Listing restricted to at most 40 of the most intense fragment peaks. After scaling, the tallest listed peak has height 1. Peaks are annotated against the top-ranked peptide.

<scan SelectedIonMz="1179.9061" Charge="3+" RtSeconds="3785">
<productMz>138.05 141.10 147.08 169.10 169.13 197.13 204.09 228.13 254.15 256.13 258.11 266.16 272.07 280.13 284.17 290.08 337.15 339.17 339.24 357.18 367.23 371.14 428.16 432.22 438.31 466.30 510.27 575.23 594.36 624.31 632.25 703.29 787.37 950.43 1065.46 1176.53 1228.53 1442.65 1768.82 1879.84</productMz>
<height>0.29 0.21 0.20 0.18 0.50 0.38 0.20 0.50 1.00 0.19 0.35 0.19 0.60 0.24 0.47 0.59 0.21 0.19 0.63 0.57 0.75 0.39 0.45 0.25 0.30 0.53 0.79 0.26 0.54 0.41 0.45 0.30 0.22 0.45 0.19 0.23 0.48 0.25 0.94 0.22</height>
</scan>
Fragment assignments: 284.17 y2 +HK; 510.27 y4 +PE; 624.31 y5 +N; 787.37 y6 +Y; 950.43 y7 +Y; 1065.46 y8 +D; 1228.53 y9 +Y; 1442.65 y11 +TL; 1768.82 y15; 290.08 b2 +EC[Carbamidomethyl]; 1176.53 b11; 266.16 y2-H2O; 1879.84 y16-NH3; 272.07 b2-H2O; 371.14 b3-H2O; 428.16 b4-H2O; 575.23 b5-H2O; 632.25 b6-H2O; 703.29 b7-H2O; 141.10 int(PA-CO); 169.10 int(PA); 169.13 int(VP-CO); 197.13 int(VP); 228.13 int(VQ); 254.15 int(PVG); 256.13 int(PAS); 258.11 int(QE); 339.17 int(VQE-H2O); 357.18 int(VQE); 367.23 int(PVGL); 466.30 int(PVGLV); 594.36 int(PVGLVQ)
Peptide call: EC[Carbamidomethyl]VGFGAVQEVPVGLVQPASATLYDYYNPEHK (90%)
Monoisotopic mass: 3536.6922 Da
Intensity explained: 86%
Protein: C4a anaphylatoxin (LOC100059239, A0A9L0R7H5)
Residues whose order the peaks leave open: E1-C2, V3-V11, P12-Q17, P18-A21, T22-L23, P29-E30, H31-K32

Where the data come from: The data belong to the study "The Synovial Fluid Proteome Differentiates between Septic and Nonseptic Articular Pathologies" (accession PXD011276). Organism of origin: Equus caballus. Digestion was done with trypsin. Run on Q Exactive.